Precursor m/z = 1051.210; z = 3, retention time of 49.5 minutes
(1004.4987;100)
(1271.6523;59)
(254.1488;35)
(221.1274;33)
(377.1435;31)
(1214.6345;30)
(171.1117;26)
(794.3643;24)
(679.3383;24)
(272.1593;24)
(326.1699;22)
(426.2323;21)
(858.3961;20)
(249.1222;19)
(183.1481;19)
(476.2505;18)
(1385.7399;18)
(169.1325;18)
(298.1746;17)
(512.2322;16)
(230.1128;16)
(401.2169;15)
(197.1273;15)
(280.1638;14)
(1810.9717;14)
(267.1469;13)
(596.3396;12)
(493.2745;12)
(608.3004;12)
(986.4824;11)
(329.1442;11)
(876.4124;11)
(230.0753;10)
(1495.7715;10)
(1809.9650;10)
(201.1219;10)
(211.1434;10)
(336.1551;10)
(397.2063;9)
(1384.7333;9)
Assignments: 169.1325 -> PV-CO internal, 171.1117 -> b2, 183.1481 -> PI-CO internal, 197.1273 -> PV internal, 201.1219 -> VT internal, 211.1434 -> PI internal, 221.1274 -> TF-CO internal, 230.0753 -> ND internal, 230.1128 -> TQ internal, 249.1222 -> TF internal, 254.1488 -> b3-H2O, 272.1593 -> b3, 280.1638 -> TPV-H2O internal, 298.1746 -> TPV internal, 326.1699 -> PLD internal, 329.1442 -> NDV internal, 336.1551 -> SFT internal, 377.1435 -> FND internal, 397.2063 -> PLDA internal, 401.2169 -> b4-H2O, 426.2323 -> PVTQ internal, 476.2505 -> y3-NH3, 493.2745 -> y3, 512.2322 -> PLDAD internal, 596.3396 -> PVTQLG internal, 608.3004 -> y4, 679.3383 -> y5, 794.3643 -> y6, 876.4124 -> b8-H2O, 986.4824 -> y8-H2O, 1004.4987 -> y8, 1214.6345 -> y10, 1271.6523 -> y11, 1384.7333 -> y12, 1495.7715 -> y13-NH3, 1809.9650 -> y16, 1810.9717 -> y16 13C
First choice: AVTFFNDVLSFTPVTQLGPIPLDADW[+31.9898]KK
Confidence: low, 40%
Alternatives: none in contention

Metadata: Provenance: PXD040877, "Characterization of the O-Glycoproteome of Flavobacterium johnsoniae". The sample was obtained from Flavobacterium johnsoniae UW101. The sample: strain: UW101; material: soluble fraction; extract: SDS-PAGE gel bands, trypsin digest. The peptides result from digestion with trypsin. Analysis was carried out on Orbitrap Fusion Lumos.